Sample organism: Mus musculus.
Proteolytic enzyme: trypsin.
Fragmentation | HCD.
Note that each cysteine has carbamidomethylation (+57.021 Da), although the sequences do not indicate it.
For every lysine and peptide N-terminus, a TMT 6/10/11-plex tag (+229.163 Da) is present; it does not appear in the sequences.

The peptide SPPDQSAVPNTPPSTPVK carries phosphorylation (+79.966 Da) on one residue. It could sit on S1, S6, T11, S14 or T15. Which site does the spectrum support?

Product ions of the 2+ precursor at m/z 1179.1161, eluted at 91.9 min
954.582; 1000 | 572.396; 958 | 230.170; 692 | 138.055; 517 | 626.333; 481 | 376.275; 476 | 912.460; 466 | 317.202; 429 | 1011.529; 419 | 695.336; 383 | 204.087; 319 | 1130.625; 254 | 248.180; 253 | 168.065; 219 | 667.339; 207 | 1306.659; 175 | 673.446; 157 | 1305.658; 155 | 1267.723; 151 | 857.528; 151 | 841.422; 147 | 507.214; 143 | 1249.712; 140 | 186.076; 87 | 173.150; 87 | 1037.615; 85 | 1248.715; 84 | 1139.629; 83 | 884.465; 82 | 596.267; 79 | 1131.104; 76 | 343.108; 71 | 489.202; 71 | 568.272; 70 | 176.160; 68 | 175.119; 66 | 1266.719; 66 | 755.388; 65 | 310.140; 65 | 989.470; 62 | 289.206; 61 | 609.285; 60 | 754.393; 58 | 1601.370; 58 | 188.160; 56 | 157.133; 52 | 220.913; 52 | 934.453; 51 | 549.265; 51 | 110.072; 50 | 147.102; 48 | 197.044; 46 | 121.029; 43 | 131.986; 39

T11 accounts for y6 at 857.528 and y7 at 954.582, which S14 cannot do. The observation of y4 at 673.446, y6 at 857.528 and y7 at 954.582 is consistent with T11 and inconsistent with T15. Judged by b6 at 841.422, b7 at 912.460 and b8 at 1011.529, the fit is to T11 and not to S6. The position is T11, as in SPPDQSAVPNT[Phospho]PPSTPVK.

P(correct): 0.99
Fragment annotation:
mz,ion
376.275,y1
572.396,y3
673.446,y4
857.528,y6
954.582,y7
317.202,b1
626.333,b4
754.393,b5
841.422,b6
912.460,b7
1011.529,b8
1037.615,y8-H3PO4
1248.715,y10-H3PO4
1305.658,b11-H3PO4
289.206,a1
884.465,a7
310.140,int PPD
596.267,int PPDQSA
230.170,whole tag
1306.659,b11-H3PO4+i